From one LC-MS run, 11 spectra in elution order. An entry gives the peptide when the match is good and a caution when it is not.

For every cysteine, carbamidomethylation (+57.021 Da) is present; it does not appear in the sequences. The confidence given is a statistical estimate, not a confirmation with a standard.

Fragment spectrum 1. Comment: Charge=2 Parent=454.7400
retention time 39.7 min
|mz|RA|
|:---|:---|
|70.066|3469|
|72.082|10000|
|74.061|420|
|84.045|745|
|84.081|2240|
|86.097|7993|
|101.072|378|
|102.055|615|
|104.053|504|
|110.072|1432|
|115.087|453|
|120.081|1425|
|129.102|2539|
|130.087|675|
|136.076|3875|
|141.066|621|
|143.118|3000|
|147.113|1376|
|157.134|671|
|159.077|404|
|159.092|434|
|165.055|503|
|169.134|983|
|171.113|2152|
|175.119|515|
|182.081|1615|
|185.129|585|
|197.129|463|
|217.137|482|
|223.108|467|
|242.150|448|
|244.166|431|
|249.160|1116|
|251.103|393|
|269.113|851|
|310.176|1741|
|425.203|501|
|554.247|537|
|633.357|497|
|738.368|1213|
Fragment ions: V immonium at 72.08, L/I immonium at 86.10, Y immonium at 136.08, a2 at 143.12, y1-H2O at 129.10, K-NH3 immonium at 84.08, b2 at 171.11, y2 at 310.18, y1 at 147.11, y6 at 738.37, y4-NH3²⁺ at 269.11, E-H2O immonium at 84.05, y1-NH3 at 130.09, internal AI-CO at 157.13, E immonium at 102.06, internal AI at 185.13, y4 at 554.25, y3 at 425.20, b3 at 242.15
Best match: VAAIEDYK
Probability correct: 0.99
PTMs: none; Mass error: +0.4 ppm; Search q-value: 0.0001

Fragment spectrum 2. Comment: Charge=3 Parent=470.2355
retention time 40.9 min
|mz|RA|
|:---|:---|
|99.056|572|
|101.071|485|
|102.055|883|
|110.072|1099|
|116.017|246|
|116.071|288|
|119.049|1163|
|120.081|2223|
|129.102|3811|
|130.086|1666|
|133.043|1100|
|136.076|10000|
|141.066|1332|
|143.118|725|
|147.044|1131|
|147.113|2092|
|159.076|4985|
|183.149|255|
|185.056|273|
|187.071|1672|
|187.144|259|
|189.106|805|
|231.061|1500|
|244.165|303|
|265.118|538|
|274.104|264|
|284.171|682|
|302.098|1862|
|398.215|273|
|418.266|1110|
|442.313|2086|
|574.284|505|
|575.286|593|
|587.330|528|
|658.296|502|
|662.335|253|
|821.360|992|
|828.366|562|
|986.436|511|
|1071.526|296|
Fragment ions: Y immonium at 136.08, y1-H2O at 129.10, y1 at 147.11, y1-NH3 at 130.09, y4 at 418.27, C(cam) immonium at 133.04, E immonium at 102.06, b5 at 587.33, internal DTG at 274.10, y6 at 662.34
Best match: YGRPLCEDTGIK
Probability correct: 0.90
PTMs: only the fixed ones; Mass error: +2.1 ppm; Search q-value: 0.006
Probable co-eluting peptide: DADDAVYEMNHK [z=3] - b2 at 187.07, y2 at 284.17, b3 at 302.10, y3 at 398.22, y5 at 658.30, y6 at 821.36

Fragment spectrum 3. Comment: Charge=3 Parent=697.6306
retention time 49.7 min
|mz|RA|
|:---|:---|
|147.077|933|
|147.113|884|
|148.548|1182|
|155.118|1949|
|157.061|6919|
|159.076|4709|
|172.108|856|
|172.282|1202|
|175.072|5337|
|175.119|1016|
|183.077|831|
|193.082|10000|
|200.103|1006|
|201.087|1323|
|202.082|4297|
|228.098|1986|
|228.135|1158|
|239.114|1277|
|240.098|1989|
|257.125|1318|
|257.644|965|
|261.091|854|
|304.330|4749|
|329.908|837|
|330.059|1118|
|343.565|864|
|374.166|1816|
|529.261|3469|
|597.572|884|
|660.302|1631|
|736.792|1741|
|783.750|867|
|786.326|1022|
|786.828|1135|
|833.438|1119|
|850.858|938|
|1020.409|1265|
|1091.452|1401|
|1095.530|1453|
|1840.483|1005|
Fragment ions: y2 at 193.08, y2-H2O at 175.07, b5 at 529.26, y4-H2O at 374.17, b13²⁺ at 736.79, b6 at 660.30, b10 at 1091.45, b9 at 1020.41, b14²⁺+i at 786.83, b14²⁺ at 786.33
Best match: KAAEEMMNDAHDEVQQASS
Probability correct: 0.90
PTMs: none; Mass error: +0.9 ppm; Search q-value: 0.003

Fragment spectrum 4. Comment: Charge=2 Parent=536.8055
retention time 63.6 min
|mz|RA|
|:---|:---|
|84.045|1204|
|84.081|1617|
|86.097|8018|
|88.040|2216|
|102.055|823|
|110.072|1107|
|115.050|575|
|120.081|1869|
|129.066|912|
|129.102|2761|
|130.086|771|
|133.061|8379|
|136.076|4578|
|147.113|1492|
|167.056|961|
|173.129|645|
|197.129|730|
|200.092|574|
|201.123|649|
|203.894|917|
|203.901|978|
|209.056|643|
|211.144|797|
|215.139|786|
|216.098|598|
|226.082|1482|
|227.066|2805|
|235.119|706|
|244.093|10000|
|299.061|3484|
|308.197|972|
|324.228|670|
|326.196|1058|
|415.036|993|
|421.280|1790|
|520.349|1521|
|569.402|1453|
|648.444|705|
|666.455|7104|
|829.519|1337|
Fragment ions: b2 at 244.09, L/I immonium at 86.10, y6 at 666.46, Y immonium at 136.08, b2-NH3 at 227.07, y1-H2O at 129.10, a1 at 88.04, internal PPLL at 421.28, K-NH3 immonium at 84.08, internal PPLLV at 520.35, y1 at 147.11, b2-H2O at 226.08, y5 at 569.40, y7 at 829.52, Q-NH3 immonium at 84.05, internal PPL at 308.20, internal PL at 211.14, y1-NH3 at 130.09, internal PLL at 324.23, a2 at 216.10
Best match: DQYPPLLVK
Probability correct: 0.99
PTMs: none; Mass error: +0.0 ppm; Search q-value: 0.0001

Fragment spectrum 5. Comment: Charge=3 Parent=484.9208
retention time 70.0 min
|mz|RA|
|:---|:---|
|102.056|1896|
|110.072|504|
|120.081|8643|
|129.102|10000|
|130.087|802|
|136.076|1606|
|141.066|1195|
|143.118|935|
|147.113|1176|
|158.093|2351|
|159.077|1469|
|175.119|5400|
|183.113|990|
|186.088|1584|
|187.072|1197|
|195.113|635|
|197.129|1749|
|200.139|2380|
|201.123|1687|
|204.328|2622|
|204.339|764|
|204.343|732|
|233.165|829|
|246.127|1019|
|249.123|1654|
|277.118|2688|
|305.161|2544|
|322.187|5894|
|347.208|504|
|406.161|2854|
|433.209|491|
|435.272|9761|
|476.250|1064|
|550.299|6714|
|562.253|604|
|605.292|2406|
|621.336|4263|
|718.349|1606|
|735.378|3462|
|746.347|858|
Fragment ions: y3 at 435.27, F immonium at 120.08, y4 at 550.30, y2 at 322.19, y1 at 175.12, y5 at 621.34, y6 at 735.38, internal FEE at 406.16, internal FE at 277.12, y2-NH3 at 305.16, b5 at 605.29, b2 at 200.14, y1-NH3 at 158.09, E immonium at 102.06, internal FE-CO at 249.12, y6-NH3 at 718.35, internal NA at 186.09, internal AD-CO at 159.08, internal AD at 187.07, b4 at 476.25, b2-NH3 at 183.11, b3 at 347.21
Best match: AKFEEINADLFR
Probability correct: 0.99
PTMs: none; Mass error: -0.2 ppm; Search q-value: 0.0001

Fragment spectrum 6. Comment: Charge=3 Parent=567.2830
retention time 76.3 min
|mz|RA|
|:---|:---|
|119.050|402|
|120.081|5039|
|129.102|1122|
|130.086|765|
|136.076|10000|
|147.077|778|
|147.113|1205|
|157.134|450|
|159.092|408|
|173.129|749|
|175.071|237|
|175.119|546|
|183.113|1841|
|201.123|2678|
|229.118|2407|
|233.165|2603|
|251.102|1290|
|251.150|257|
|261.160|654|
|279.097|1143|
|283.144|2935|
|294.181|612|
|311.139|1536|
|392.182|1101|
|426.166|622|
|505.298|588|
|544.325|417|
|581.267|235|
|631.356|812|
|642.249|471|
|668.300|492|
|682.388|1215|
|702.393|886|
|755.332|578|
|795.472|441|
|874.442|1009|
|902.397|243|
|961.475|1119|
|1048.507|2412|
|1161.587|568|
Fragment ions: Y immonium at 136.08, F immonium at 120.08, internal YF-CO at 283.14, a2 at 201.12, internal FI-CO at 233.17, y10 at 1048.51, b2 at 229.12, internal YF at 311.14, internal DY-CO at 251.10, y1 at 147.11, internal DY at 279.10, y1-H2O at 129.10, y9 at 961.48, b3 at 392.18, y8 at 874.44, y6 at 702.39, y5 at 631.36, internal SS-CO at 147.08, y1-NH3 at 130.09, internal FI at 261.16, internal DYF at 426.17, y2 at 294.18, y11 at 1161.59, y4 at 544.33, internal HI at 251.15, internal SS at 175.07
Best match: LDYFISSGDASHIFK
Probability correct: 0.99
PTMs: none; Mass error: +1.1 ppm; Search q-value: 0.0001

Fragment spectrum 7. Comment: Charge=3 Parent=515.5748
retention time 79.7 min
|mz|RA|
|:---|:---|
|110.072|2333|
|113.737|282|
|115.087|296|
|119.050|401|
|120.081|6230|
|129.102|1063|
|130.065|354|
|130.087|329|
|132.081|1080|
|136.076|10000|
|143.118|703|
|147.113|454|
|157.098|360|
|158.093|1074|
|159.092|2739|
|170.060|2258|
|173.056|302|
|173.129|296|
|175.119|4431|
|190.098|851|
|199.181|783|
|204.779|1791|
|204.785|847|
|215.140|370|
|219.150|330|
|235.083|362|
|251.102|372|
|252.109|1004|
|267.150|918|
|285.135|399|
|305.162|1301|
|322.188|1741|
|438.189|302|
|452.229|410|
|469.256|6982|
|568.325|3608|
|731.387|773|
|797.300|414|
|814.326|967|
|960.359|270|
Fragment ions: Y immonium at 136.08, y3 at 469.26, F immonium at 120.08, y1 at 175.12, y4 at 568.33, W immonium at 159.09, H immonium at 110.07, y2 at 322.19, y2-NH3 at 305.16, y1-NH3 at 158.09, internal NH at 252.11, b6 at 814.33, y5 at 731.39, b6-NH3 at 797.30, y3-NH3 at 452.23, internal HF at 285.14, b3 at 438.19, b7-NH3 at 960.36
Best match: WNHFNDYVFFR
Probability correct: 0.99
PTMs: none; Mass error: +1.9 ppm; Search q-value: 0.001

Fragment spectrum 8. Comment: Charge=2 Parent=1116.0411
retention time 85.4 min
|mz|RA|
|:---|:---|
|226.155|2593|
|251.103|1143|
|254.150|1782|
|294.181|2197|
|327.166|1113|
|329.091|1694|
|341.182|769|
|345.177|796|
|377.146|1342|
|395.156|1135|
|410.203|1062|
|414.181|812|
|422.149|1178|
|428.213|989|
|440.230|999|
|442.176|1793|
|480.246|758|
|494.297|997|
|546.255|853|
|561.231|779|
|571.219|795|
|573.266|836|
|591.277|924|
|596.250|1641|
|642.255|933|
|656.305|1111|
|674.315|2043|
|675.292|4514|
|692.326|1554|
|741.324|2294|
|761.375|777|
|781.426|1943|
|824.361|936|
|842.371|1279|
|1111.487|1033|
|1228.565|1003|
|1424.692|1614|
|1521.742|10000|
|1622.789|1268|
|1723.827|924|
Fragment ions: y13 at 1521.74, y2 at 294.18, y6 at 781.43, internal PPCS at 442.18, y12 at 1424.69, b7-H2O at 692.33, b4-H2O at 377.15, y14 at 1622.79, b2 at 251.10, b4 at 395.16, y4 at 494.30, internal PPCSEA at 642.26, b6-H2O at 591.28, y15 at 1723.83, internal SGSL at 345.18, internal PPCSE at 571.22, y13²⁺ at 761.38
Best match: YSGSLTTPPCSEAVTWTVFK
Probability correct: 0.90
PTMs: only the fixed ones; Mass error: +2.7 ppm; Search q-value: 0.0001

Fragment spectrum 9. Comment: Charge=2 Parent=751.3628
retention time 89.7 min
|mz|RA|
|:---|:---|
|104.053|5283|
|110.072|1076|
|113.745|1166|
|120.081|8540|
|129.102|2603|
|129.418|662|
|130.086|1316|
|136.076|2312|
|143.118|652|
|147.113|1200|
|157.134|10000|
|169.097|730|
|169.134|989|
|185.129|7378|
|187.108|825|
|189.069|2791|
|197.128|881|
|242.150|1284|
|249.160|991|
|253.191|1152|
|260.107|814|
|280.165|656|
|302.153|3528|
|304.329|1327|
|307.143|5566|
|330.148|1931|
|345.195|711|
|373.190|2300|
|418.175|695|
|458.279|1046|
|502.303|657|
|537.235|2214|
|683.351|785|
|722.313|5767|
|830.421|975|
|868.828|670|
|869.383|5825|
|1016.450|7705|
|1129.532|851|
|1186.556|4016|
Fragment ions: a2 at 157.13, F immonium at 120.08, y8 at 1016.45, b2 at 185.13, y7 at 869.38, y6 at 722.31, y2 at 307.14, M immonium at 104.05, y10 at 1186.56, internal LMG at 302.15, internal MG at 189.07, y1-H2O at 129.10, b4 at 373.19, y4 at 537.24, y1-NH3 at 130.09, y1 at 147.11, y9 at 1129.53, a4 at 345.20, y3-H2O at 418.18
Best match: ALMGLFFGQTECK
Probability correct: 0.99
PTMs: only the fixed ones; Mass error: +0.4 ppm; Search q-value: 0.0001

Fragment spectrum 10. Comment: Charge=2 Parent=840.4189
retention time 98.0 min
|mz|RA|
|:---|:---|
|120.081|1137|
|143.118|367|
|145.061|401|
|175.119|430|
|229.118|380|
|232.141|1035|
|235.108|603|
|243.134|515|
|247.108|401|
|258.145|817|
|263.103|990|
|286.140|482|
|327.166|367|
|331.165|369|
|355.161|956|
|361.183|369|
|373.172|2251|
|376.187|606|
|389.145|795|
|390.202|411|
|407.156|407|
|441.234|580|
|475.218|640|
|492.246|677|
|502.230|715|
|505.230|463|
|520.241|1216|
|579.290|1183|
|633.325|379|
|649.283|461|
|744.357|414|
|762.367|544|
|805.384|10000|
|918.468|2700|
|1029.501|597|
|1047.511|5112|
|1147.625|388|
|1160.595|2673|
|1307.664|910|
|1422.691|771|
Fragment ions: y7 at 805.38, y9 at 1047.51, y8 at 918.47, y10 at 1160.60, b4 at 373.17, b5 at 520.24, y5 at 579.29, F immonium at 120.08, y2 at 232.14, internal DF at 263.10, b4-H2O at 355.16, y11 at 1307.66, b3 at 258.15, y12 at 1422.69, b5-H2O at 502.23, a5 at 492.25, internal IDF at 376.19, internal DF-CO at 235.11, y9-H2O at 1029.50, b7 at 762.37, internal IE at 243.13, internal GID at 286.14, internal DFIE at 505.23, y1 at 175.12, b7-H2O at 744.36, internal FIE at 390.20, b2 at 145.06, internal ID at 229.12, b6 at 633.33, y3 at 361.18
Best match: SGIDFIEIPEAFEGR
Probability correct: 0.99
PTMs: none; Mass error: +1.8 ppm; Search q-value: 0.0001

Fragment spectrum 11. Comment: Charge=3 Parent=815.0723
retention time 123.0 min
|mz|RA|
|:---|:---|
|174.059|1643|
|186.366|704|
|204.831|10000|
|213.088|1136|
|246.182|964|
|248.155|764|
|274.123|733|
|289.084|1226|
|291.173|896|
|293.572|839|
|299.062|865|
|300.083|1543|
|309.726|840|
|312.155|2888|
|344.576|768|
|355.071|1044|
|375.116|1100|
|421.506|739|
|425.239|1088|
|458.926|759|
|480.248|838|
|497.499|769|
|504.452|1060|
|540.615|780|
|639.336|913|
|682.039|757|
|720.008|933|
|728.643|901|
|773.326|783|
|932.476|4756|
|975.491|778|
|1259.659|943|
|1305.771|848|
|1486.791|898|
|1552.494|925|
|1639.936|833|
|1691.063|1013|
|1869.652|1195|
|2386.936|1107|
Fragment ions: y8 at 932.48, b1 at 174.06, b2 at 289.08, y2 at 246.18, y11 at 1259.66
Best match: (ac)-MDSDGIVPDVIDVLPTDIMEVK
Probability correct: 0.60

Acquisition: The peptides result from digestion with trypsin. Spectrometer: Q Exactive.